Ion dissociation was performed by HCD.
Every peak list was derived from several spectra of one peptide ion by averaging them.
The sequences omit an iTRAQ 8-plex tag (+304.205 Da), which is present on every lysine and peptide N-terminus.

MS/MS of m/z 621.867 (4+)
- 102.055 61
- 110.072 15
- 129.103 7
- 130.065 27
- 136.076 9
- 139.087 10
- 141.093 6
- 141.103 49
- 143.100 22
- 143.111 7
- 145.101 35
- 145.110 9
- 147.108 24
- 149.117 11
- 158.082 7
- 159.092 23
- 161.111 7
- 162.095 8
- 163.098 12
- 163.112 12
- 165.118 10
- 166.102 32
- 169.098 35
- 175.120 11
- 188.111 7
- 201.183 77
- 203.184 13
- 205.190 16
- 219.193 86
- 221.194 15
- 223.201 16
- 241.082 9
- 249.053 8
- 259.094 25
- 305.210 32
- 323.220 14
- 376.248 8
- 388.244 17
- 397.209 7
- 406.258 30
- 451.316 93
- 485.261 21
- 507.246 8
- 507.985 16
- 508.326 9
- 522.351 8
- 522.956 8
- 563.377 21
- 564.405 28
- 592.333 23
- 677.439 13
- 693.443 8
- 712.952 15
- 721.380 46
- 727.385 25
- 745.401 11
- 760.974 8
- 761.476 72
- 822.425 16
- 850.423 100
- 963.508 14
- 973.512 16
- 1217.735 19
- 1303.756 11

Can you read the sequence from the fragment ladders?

Precursor m/z 621.867 at 4+ works out to 2483.439 Da neutral mass.

y series, read from the C-terminus, starting from water plus a proton (19.018):
y1 451.316: +432.298 = K(+304.21)
y2 564.405: +113.089 = L/I
y3 693.443: +129.038 = E
Going from the last y ion to the whole peptide (MH+): 1791.00 = a gap that this step does not resolve

b ladder (N-terminus first), start = proton (1.007):
b1 406.258: +405.251 = T with the terminal +304.21
b2 592.333: +186.075 = W
b3 721.380: +129.047 = E
b4 850.423: +129.043 = E
b5 963.508: +113.085 = L/I

From b 963.508, y 693.443 and the neutral mass: 828.50 = a gap that this step does not resolve

Putting the steps together: TWEEL<gap 828.50>ELK. This is not a full sequence. Leu and Ile weigh the same, so both are written L.

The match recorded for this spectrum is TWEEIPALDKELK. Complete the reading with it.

PALDK[+304.2054] accounts for the 828.50 gap (calc. 828.501).
Peptide mass: 2483.440 Da (calculated).

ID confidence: near certain
Annotated peaks:
- 850.423: b4
- 451.316: y1
- 761.476: y8++
- 102.055: imm(E)
- 721.380: b3
- 305.210: intact tag
- 406.258: b1
- 564.405: y2
- 592.333: b2
- 159.092: imm(W)
- 563.377: y4++
- 507.985: y8+++
- 822.425: a4
- 712.952: y7++
- 963.508: b5
- 677.439: y6++
- 508.326: y8+++ isotope
- 693.443: y3
- 397.209: int. PALD